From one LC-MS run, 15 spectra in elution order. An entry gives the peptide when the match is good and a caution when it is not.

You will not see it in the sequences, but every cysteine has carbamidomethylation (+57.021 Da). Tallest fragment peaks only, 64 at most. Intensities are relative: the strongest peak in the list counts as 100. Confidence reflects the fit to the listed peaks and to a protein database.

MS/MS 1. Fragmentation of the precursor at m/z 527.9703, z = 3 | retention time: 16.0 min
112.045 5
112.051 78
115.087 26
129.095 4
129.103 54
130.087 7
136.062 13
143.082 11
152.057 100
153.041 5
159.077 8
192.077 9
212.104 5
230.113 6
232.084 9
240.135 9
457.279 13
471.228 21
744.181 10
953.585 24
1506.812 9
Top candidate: AASAAEKPTAVKPAAAK 90%
Peaks accounted for:
ion	m/z
y5	457.279
y10	953.585
b2	143.082
b3	230.113
y1-H2O	129.103
y1-NH3	130.087
b3-H2O	212.104
a2	115.087
int. PAA	240.135

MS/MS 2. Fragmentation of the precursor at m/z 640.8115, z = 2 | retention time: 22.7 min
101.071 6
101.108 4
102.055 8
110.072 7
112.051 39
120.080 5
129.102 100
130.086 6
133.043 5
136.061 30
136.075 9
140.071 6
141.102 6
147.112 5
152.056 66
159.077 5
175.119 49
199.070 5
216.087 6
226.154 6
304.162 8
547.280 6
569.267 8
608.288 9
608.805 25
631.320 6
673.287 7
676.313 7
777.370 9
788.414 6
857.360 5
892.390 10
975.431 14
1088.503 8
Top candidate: KLM[+15.9949]DTEGLSDR 99%
Peaks accounted for:
ion	m/z
y1	175.119
y5	547.280
y6	676.313
y7	777.370
y8	892.390
y9-CH4SO	975.431
b10-H2O	1088.503
a1	101.108
p-CH4SO++	608.805
imm(E)	102.055

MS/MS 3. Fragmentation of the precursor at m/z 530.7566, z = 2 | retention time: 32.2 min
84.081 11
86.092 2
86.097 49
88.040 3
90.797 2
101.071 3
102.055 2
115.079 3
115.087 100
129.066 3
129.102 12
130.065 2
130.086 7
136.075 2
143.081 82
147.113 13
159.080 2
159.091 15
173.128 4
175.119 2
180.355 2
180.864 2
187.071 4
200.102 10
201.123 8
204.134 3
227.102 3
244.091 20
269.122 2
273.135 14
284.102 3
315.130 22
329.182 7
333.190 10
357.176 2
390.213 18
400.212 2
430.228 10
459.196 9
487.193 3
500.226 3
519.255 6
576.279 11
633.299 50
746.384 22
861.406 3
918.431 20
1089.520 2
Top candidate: AAGDIGGEGWK 99%
Peaks accounted for:
ion	m/z
y1	147.113
y2	333.190
y3	390.213
y4	519.255
y5	576.279
y6	633.299
y7	746.384
y8	861.406
y9	918.431
b2	143.081
b3	200.102
b4	315.130
y1-H2O	129.102
y1-NH3	130.086
a2	115.087
int. AG-CO	101.071
int. AG	129.066
int. GE	187.071
int. AGD	244.091
int. AGDI	357.176
imm(K-NH3)	84.081
imm(L/I)	86.097
imm(D)	88.040
imm(E)	102.055
imm(W)	159.091

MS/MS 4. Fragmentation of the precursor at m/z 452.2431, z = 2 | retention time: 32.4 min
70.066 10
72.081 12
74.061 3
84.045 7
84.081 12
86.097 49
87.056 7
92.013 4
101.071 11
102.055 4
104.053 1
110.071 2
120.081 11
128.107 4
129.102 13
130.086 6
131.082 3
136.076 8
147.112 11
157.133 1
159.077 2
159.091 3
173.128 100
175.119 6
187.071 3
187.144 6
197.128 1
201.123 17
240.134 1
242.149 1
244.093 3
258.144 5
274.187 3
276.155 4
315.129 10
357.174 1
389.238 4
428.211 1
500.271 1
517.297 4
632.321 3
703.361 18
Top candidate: SLADQLEK 99%
Peaks accounted for:
ion	m/z
y1	147.112
y2	276.155
y3	389.238
y4	517.297
y5	632.321
y6	703.361
b2	201.123
y1-H2O	129.102
y1-NH3	130.086
y2-H2O	258.144
y4-NH3	500.271
a2	173.128
int. AD-CO	159.077
int. AD	187.071
int. QL	242.149
int. DQ	244.093
int. ADQ	315.129
int. DQL	357.174
int. LADQ	428.211
imm(E-H2O)	84.045
imm(K-NH3)	84.081
imm(L/I)	86.097
imm(Q)	101.071
imm(E)	102.055

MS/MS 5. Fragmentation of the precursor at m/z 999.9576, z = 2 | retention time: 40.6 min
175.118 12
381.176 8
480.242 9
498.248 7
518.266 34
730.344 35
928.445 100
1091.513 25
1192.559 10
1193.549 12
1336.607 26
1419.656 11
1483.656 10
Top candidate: ESLSVM[+15.9949]GSTYPTPDGSAQR 90%
Peaks accounted for:
ion	m/z
y1	175.118
y5	518.266
y7	730.344
y9	928.445
y10	1091.513
y11	1192.559
y13	1336.607

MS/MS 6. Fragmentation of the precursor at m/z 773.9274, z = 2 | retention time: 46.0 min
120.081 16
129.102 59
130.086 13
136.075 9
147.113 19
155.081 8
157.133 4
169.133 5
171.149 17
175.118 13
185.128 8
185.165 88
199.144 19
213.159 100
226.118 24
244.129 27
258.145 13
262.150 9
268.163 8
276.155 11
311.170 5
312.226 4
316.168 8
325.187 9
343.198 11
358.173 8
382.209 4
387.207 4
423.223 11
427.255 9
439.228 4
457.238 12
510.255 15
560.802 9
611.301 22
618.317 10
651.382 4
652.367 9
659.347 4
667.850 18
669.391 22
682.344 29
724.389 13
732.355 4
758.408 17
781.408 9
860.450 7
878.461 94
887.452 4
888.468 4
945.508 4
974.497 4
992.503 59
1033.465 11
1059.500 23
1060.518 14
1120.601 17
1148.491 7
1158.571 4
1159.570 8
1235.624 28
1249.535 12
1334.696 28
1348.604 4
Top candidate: VIVDKNPVATSFEK 99%
Peaks accounted for:
ion	m/z
y1	147.113
y2	276.155
y3	423.223
y4	510.255
y5	611.301
y6	682.344
y7	781.408
y8	878.461
y9	992.503
y10	1120.601
y10++	560.802
y11	1235.624
y11++	618.317
y12	1334.696
y12++	667.850
y13++	724.389
b2	213.159
b3	312.226
b4	427.255
b6	669.391
y1-H2O	129.102
y1-NH3	130.086
y2-H2O	258.145
y8-H2O	860.450
y9-H2O	974.497
b6-H2O	651.382
b6-NH3	652.367
a2	185.165
int. DK	244.129
int. PVA	268.163
int. NPV	311.170
int. VDK	343.198
int. DKN	358.173
int. NPVA	382.209
int. VDKN	457.238
imm(F)	120.081

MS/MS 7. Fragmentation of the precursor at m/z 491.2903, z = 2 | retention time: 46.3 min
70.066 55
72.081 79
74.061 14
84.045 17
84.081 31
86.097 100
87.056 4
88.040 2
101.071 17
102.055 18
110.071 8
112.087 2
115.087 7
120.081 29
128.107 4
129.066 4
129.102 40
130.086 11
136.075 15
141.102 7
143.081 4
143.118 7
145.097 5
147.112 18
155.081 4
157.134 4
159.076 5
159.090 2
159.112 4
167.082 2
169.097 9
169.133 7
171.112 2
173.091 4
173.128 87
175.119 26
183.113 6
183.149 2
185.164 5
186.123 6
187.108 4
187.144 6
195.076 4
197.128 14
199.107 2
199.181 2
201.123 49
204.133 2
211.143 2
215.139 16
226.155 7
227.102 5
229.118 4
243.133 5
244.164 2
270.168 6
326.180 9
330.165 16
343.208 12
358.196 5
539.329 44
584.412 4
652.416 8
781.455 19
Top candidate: TVELPVPAR 98%
Peaks accounted for:
ion	m/z
y1	175.119
y3	343.208
y5	539.329
y5++	270.168
y6	652.416
y7	781.455
b2	201.123
b3	330.165
y3-NH3	326.180
b2-H2O	183.113
a1	74.061
a2	173.128
int. PA-CO	141.102
int. PA	169.097
int. PV-CO	169.133
int. LP-CO	183.149
int. PV	197.128
int. LP	211.143
int. EL-CO	215.139
int. VE	229.118
int. EL	243.133
imm(P)	70.066
imm(V)	72.081
imm(E-H2O)	84.045
imm(L/I)	86.097
imm(E)	102.055
imm(R-NH3)	112.087

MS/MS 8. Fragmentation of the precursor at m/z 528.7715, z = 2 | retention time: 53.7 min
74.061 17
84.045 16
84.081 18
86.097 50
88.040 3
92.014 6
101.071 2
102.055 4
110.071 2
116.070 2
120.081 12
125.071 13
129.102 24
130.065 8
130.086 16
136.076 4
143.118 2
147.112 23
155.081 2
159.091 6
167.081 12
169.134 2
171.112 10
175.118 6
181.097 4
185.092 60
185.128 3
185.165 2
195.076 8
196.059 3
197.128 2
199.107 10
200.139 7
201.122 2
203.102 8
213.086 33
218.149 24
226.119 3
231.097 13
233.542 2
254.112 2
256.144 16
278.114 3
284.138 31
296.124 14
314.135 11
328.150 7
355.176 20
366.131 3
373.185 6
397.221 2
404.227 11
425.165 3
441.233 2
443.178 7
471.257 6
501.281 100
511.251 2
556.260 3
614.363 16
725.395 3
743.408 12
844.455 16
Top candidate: DPTEIPWAK 99%
Peaks accounted for:
ion	m/z
y1	147.112
y2	218.149
y3	404.227
y4	501.281
y5	614.363
y6	743.408
y7	844.455
y8++	471.257
b2	213.086
b3	314.135
b4	443.178
b5	556.260
y1-H2O	129.102
y1-NH3	130.086
y2-H2O	200.139
y2-NH3	201.122
y6-H2O	725.395
b2-H2O	195.076
b3-H2O	296.124
b4-H2O	425.165
a1	88.040
a2	185.092
int. PT-CO	171.112
int. PT-H2O	181.097
int. PT	199.107
int. TE-CO	203.102
int. TE	231.097
int. PW-CO	256.144
int. PW	284.138
int. PTE	328.150
int. PWA	355.176
int. IPW	397.221
int. PTEI	441.233
imm(T)	74.061
imm(E-H2O)	84.045
imm(K-NH3)	84.081
imm(L/I)	86.097
imm(E)	102.055
imm(W)	159.091

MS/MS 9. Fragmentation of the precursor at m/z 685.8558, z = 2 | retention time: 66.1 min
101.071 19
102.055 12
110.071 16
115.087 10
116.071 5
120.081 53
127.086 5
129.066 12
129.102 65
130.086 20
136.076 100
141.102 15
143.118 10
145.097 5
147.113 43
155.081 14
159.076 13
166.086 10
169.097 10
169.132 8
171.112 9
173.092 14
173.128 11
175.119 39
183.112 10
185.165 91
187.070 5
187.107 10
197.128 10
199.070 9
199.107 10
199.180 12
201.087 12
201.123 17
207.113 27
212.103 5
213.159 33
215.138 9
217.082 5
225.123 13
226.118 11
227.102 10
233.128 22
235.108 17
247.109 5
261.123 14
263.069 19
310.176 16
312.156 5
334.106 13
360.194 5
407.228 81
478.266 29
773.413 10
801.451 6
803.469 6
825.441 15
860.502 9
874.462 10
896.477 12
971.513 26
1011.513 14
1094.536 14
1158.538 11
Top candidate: LVM[+15.9949]DASFLAPYK 99%
Peaks accounted for:
ion	m/z
y1	147.113
y2	310.176
y3	407.228
y4	478.266
y7	825.441
y8	896.477
y9	1011.513
y10	1158.538
b2	213.159
b3	360.194
y1-H2O	129.102
y1-NH3	130.086
a2	185.165
int. AP-CO	141.102
int. AS	159.076
int. AP	169.097
int. DA	187.070
int. SF-CO	207.113
int. PY-CO	233.128
int. SF	235.108
int. VM[+15.9949]	247.109
int. PY	261.123
int. M[+15.9949]D	263.069
int. M[+15.9949]DA	334.106
imm(F)	120.081
imm(Y)	136.076

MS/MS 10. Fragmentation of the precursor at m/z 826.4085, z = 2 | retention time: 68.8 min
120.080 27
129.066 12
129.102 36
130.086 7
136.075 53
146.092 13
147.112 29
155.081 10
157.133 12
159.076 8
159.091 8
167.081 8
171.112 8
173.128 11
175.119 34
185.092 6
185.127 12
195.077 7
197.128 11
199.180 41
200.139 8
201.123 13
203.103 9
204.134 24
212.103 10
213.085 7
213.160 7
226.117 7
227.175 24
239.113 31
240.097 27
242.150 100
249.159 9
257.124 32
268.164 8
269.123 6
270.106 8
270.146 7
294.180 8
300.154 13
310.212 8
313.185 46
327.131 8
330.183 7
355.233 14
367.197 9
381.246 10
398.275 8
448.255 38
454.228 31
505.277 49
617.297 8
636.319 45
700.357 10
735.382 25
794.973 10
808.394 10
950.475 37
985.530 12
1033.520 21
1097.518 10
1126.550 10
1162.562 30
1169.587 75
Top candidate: AGLALEM[+15.9949]SQVMGPGFK 90%
Peaks accounted for:
ion	m/z
y1	147.112
y2	294.180
y4	448.255
y5	505.277
y6	636.319
y7	735.382
y9	950.475
y10	1097.518
b2	129.066
b3	242.150
b4	313.185
y1-H2O	129.102
y1-NH3	130.086
int. GPG	212.103
imm(F)	120.080
Further peaks fit a co-eluting peptide: ILQQPDGSLFVSYGK/2 at m/z 826.44, with y2 204.134, b2 227.175, b3 355.233, y3 367.197, y4 454.228, y11 1169.587

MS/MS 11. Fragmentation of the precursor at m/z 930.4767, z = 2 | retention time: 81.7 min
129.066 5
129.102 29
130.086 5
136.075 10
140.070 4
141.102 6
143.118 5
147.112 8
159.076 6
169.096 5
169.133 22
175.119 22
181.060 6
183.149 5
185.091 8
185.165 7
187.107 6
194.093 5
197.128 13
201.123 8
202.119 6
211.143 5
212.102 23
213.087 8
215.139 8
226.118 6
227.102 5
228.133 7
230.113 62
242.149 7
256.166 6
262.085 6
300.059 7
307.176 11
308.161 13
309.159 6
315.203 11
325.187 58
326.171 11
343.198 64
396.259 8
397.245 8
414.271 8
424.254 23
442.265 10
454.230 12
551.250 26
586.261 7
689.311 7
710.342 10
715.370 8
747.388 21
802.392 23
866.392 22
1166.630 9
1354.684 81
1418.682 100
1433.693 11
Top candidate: QTLVPVEQVLSDAGM[+15.9949]EK 90%
Peaks accounted for:
ion	m/z
y1	147.112
y5	551.250
y8	866.392
y13	1418.682
b2	230.113
b3	343.198
b4	442.265
y1-H2O	129.102
y1-NH3	130.086
y7-CH4SO	689.311
y8-CH4SO	802.392
y13-CH4SO	1354.684
b2-H2O	212.102
b2-NH3	213.087
b3-H2O	325.187
b3-NH3	326.171
b4-H2O	424.254
a2	202.119
a3	315.203
a4	414.271
int. AG	129.066
int. VP-CO	169.133
int. VP	197.128
int. LS	201.123
int. TL	215.139
int. QV	228.133
int. PVEQ	454.230

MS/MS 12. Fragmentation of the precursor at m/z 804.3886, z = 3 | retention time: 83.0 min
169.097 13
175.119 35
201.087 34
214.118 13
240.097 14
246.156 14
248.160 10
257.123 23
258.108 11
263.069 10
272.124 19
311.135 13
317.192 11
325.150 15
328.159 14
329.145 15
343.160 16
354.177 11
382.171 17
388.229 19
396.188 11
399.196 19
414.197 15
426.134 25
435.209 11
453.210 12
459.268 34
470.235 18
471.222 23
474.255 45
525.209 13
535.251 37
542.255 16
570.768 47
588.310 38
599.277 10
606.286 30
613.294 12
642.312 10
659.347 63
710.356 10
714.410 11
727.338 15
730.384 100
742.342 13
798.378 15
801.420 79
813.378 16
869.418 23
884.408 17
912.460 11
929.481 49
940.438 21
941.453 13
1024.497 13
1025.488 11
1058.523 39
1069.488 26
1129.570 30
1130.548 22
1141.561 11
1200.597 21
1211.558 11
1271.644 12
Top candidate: ANRDYPRLVDAAYDVAQGGM[+15.9949]GR 60%
Peaks accounted for:
ion	m/z
y1	175.119
y8++	396.188
y10	1069.488
y11++	570.768
y12	1211.558
y12++	606.286
b10	1200.597
b11	1271.644
p-H2O+++	798.378

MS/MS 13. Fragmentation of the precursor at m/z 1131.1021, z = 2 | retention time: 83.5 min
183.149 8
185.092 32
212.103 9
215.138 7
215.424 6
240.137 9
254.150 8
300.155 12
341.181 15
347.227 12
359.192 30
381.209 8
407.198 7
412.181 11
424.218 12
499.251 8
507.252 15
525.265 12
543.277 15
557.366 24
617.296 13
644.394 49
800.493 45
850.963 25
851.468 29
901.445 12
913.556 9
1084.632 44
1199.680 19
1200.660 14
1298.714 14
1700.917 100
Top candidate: SGITTTPGTFVDGNIGVSPITVK 90%
Peaks accounted for:
ion	m/z
y3	347.227
y5	557.366
y6	644.394
y8	800.493
y9	913.556
y11	1084.632
y12	1199.680
y13	1298.714
y17	1700.917
y17++	850.963
b4	359.192
b3-H2O	240.137
b4-H2O	341.181
b6-H2O	543.277
int. SP	185.092
int. IT	215.138
int. TTP	300.155
y17++ isotope	851.468

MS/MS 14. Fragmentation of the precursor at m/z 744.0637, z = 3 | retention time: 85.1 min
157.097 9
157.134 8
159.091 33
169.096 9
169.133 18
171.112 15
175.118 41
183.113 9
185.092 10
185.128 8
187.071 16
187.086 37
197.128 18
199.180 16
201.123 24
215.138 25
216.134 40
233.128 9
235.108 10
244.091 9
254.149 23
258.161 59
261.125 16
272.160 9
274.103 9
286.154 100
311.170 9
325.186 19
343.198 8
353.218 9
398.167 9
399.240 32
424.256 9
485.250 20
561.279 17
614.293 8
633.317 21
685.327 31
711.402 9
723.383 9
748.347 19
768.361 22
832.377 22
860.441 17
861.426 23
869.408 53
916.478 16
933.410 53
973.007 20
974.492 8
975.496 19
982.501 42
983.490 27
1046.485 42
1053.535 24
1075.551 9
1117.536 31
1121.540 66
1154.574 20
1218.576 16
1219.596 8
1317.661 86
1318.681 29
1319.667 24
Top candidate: VWLLGESKPVPYLDTQDAAK 90%
Peaks accounted for:
ion	m/z
y6	633.317
y7	748.347
y8	861.426
y10	1121.540
y10++	561.279
y12	1317.661
y13++	723.383
y17++	916.478
y18++	973.007
b2	286.154
b3	399.240
y2-NH3	201.123
y3-NH3	272.160
a2	258.161
int. GES	274.103
imm(W)	159.091

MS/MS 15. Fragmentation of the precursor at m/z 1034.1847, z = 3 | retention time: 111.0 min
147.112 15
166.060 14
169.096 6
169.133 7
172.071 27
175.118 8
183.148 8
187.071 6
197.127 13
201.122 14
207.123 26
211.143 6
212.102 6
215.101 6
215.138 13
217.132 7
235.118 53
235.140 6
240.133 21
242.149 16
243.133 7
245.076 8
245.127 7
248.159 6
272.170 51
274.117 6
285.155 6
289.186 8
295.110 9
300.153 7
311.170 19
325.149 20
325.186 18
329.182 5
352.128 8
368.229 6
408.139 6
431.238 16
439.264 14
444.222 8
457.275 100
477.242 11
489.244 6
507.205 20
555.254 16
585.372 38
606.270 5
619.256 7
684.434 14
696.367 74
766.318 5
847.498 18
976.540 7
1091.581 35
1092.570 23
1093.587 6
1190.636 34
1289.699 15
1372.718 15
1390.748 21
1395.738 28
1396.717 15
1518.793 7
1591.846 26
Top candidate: GNLGFM[+15.9949]FTNGDLGELQTVVDEYVKPAAAK 99%
Peaks accounted for:
ion	m/z
y1	147.112
y3	289.186
y5	457.275
y6	585.372
y7	684.434
y8	847.498
y9	976.540
y10	1091.581
y11	1190.636
y12	1289.699
y13	1390.748
y14	1518.793
b2	172.071
b3	285.155
b5	489.244
y2-NH3	201.122
b4-NH3	325.149
b6-NH3	619.256
b7-NH3	766.318
int. PAA	240.133
int. LGE	300.153
int. PAAA	311.170
int. QTV	329.182
int. KPAA	368.229
int. DEY	408.139
int. VDEY	507.205

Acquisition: Sample organism: Phaeocystis antarctica. Protease: trypsin. Instrument used: Q Exactive.